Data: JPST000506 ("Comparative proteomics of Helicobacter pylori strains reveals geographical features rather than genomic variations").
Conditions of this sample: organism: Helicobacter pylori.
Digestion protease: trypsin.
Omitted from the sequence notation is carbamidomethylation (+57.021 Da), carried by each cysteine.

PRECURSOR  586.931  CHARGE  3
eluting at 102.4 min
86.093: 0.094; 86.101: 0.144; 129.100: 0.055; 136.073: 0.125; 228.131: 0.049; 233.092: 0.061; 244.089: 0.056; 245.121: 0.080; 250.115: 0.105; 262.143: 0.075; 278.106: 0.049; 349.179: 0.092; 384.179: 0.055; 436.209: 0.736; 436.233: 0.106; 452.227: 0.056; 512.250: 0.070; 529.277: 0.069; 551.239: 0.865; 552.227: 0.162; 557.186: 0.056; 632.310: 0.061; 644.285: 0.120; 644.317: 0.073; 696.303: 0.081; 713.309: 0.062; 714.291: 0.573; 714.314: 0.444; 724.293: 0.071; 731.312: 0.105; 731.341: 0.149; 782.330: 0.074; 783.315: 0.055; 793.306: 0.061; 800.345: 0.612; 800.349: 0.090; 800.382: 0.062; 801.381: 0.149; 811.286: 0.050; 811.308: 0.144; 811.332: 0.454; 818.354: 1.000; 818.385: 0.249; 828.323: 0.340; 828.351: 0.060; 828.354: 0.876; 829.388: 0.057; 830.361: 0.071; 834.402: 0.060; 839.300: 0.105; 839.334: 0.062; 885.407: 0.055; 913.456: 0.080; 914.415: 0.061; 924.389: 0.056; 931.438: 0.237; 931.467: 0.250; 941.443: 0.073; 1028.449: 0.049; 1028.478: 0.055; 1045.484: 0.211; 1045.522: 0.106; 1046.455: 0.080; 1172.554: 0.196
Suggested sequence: KGTNQDSSINYDSSSR - 99%
PTMs: none | Calculated mass: 1757.7816 Da | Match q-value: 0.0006 | Measured neutral mass: 1757.771 Da
Fragment matches:
349.179 → y3
436.209 → y4
551.239 → y5
714.314 → y6
828.351 → y7
941.443 → y8
1028.478 → y9
529.277 → b5
731.341 → b7
818.354 → b8
931.438 → b9
1045.484 → b10
245.121 → y2-NH3
696.303 → y6-H2O
811.332 → y7-NH3
924.389 → y8-NH3
512.250 → b5-NH3
713.309 → b7-H2O
800.349 → b8-H2O
914.415 → b9-NH3
136.073 → imm(Y)